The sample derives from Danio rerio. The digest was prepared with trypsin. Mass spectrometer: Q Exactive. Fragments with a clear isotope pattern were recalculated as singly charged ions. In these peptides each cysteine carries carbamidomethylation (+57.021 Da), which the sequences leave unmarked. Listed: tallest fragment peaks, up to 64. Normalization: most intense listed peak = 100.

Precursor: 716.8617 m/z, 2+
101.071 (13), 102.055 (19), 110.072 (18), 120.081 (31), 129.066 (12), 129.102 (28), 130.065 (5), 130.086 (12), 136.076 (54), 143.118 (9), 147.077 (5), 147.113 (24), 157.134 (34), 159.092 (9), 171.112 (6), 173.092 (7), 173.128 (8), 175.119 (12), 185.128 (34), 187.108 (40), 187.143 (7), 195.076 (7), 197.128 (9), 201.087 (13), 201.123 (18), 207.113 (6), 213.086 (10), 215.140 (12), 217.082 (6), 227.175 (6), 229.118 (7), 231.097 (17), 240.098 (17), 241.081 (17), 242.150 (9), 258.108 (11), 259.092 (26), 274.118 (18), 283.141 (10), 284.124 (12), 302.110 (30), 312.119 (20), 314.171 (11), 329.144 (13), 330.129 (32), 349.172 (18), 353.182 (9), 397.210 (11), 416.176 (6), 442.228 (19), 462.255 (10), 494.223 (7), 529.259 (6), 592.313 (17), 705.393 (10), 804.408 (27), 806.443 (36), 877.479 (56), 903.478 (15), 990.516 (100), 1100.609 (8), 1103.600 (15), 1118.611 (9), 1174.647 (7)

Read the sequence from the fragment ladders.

The neutral mass is 1431.709 Da for the 2+ precursor at m/z 716.8617.

y series | from C-terminus | start H2O + H+ (19.018):
y1 147.113: +128.095 = K
y3 349.172: +202.059 = a gap that may be A + M, or D + S (this step gives no order)
y4 462.255: +113.083 = L/I
y 804.408: +342.153 = a gap that this step does not resolve
y 903.478: +99.070 = V
y 990.516: +87.038 = S
y 1103.600: +113.084 = L/I
From the last y ion to the intact peptide (MH+): 329.12 = a gap that this step does not resolve

b ladder as read from the N-terminus, with a proton (1.007) as the base:
b2 259.092: +258.085 = possibly E + E
b3 330.129: +71.037 = A

Result: [gap 258.085]ALSV[gap 342.153]L[gap 202.059]K, incomplete where a mass is shown. Read L as L or I.

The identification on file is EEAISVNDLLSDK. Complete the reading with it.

The gap of 258.085 is EE, calculated 258.085.
The gap of 342.153 is NDL, calculated 342.154.
The gap of 202.059 is SD, calculated 202.059.
Peptide mass: 1431.709 Da (calculated).

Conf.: very high
Peak labels:
a(1) 102.055
y(1)-H2O 129.102
y(1)-NH3 130.086
y(1) 147.113
a(2) 231.097
b(2)-H2O 241.081
b(2) 259.092
b(3)-H2O 312.119
int. EAI 314.171
int. VND 329.144
b(3) 330.129
y(3) 349.172
int. SVND 416.176
int. VNDL 442.228
y(4) 462.255
y(7) 804.408
y(8) 903.478
y(9) 990.516
y(10) 1103.600